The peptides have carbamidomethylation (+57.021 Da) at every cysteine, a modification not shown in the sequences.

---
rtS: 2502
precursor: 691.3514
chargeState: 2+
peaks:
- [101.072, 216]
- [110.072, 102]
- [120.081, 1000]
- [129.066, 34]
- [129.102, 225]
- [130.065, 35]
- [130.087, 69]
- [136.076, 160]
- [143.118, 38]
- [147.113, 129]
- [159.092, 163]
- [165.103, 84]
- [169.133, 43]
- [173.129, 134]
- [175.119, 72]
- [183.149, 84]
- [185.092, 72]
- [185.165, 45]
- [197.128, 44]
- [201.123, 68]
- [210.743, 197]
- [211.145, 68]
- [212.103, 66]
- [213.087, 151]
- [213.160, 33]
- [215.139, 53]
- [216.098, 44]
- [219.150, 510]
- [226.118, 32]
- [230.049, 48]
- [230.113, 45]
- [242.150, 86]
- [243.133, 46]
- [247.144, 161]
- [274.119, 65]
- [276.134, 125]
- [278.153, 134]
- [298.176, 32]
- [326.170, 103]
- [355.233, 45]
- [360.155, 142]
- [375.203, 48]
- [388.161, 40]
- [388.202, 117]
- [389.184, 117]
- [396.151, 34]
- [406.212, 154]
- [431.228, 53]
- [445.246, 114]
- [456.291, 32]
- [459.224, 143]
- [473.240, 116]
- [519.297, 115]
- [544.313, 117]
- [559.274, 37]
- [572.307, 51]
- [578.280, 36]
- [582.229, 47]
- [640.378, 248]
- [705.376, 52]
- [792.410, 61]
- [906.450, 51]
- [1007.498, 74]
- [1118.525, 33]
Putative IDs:
- VFQTNSWIQMK [99%]
Modified residues: none
Elemental formula: C63H96N16O17S
Mass error: +1.6 ppm
Explained intensity: 59%
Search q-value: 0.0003
Peak labels:
120.081: F immonium
219.150: a2
129.102: y1-H2O
101.072: Q immonium
159.092: W immonium
247.144: b2
406.212: y3
459.224: b4-NH3
278.153: y2
147.113: y1
276.134: FQ internal
388.202: y3-H2O
389.184: y3-NH3
519.297: y4
242.150: IQ internal
1007.498: y8
130.087: y1-NH3
212.103: QT-H2O internal
274.119: SW internal
792.410: y6
705.376: y5
906.450: y7
375.203: b3
230.113: QT internal
216.098: TN internal
388.161: NSW internal
559.274: y9-H2O^2
1118.525: y9-NH3

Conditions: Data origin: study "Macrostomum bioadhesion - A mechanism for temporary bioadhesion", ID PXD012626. The material is from Macrostomum lignano. Recorded for this sample: strain: DV1. Digestion protease: trypsin. The spectra come from Q Exactive, and fragmentation was by HCD.